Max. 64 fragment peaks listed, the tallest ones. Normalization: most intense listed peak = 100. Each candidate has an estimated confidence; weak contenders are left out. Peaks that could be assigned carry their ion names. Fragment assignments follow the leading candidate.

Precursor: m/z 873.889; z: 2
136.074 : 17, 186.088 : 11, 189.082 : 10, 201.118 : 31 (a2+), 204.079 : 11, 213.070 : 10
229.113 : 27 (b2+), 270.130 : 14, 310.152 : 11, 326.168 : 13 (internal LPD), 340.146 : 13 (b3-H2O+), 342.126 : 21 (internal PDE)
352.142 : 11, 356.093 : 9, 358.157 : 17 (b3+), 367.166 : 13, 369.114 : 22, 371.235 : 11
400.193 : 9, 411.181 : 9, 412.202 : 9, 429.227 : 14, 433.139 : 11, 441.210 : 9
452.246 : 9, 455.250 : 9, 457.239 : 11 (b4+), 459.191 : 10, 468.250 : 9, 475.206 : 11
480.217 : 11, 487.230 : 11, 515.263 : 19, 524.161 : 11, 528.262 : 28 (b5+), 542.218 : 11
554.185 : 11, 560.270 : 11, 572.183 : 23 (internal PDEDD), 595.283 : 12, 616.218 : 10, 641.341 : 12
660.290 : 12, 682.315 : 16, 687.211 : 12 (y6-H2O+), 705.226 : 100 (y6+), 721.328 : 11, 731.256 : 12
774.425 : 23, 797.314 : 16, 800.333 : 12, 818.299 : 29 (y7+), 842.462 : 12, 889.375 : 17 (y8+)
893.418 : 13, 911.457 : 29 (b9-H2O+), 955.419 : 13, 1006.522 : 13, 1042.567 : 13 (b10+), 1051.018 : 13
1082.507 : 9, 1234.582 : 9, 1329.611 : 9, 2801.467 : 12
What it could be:
- DLEVAQTTALPDEDDD, probability 90%
Chemical formula: C71H111N17O34 | Backbone bonds with an ion: 7 of 15 | Order not fixed by the main ion series: D1-L2, Q6-T8, P11-D16

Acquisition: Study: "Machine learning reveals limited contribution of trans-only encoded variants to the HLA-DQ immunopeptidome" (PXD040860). The sample material stems from Homo sapiens. Recorded for this sample: run type: fraction series; strain: IHW09031; material: HLA-homozygous B lymphoblastoid cells; medium: RPMI with 15% fetal bovine serum and sodium pyruvate; extract: HLA-DQ-bound peptides (SPVL3 antibody affinity eluate); fraction: RP-HPLC fraction 20. No enzymatic digestion preceded the measurement of these peptides. Spectrometer: TripleTOF 5600.